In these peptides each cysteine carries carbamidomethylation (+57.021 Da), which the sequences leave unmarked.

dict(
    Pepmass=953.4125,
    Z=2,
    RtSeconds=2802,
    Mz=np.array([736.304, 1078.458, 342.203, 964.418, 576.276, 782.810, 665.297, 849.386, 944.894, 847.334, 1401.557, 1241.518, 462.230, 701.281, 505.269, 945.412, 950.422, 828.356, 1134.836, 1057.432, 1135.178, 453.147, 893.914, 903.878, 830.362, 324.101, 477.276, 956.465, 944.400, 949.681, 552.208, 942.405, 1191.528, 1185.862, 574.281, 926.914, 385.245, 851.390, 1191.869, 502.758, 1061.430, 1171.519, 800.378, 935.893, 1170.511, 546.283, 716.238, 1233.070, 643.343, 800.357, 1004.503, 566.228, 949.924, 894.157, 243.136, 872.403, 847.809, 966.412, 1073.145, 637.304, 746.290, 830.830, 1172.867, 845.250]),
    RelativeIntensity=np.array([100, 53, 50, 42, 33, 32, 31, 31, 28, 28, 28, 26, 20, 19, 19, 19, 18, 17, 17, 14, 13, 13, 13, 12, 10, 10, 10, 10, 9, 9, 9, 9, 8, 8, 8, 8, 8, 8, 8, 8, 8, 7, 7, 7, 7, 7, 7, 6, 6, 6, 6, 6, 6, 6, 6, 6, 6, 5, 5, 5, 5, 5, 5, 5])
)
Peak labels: 736.304 y6; 1078.458 y9; 342.203 b3; 964.418 y8; 576.276 y5; 782.810 y12++; 665.297 b5; 849.386 y7; 944.894 p-NH3++; 847.334 y13++; 1401.557 y11; 1241.518 y10; 462.230 y4; 701.281 y11++; 505.269 b4; 828.356 b6; 1057.432 b8; 453.147 internal EYC; 903.878 y14++; 324.101 internal YC; 944.400 p-H2O++; 942.405 b7; 1061.430 y9-NH3; 1171.519 b9 M+1; 1170.511 b9; 566.228 internal LEYC; 243.136 internal LE; 637.304 a5
Matches:
- VLEYCYNDICNSAER [high, 99%]
Theoretical neutral mass: 1904.8033 Da; Explained intensity: 69%; Cleavages seen: 11 of 14; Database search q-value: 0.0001; Precursor neutral mass: 1904.810 Da; Order not shown by the fragments: S12-R15

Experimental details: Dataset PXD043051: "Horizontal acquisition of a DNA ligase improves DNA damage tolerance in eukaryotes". The material is from Adineta vaga. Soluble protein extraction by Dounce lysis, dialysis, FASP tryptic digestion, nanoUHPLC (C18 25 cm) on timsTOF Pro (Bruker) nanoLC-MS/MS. Experimental condition: material: whole animal soluble protein extract. The digesting enzyme was trypsin. Spectra from timsTOF Pro.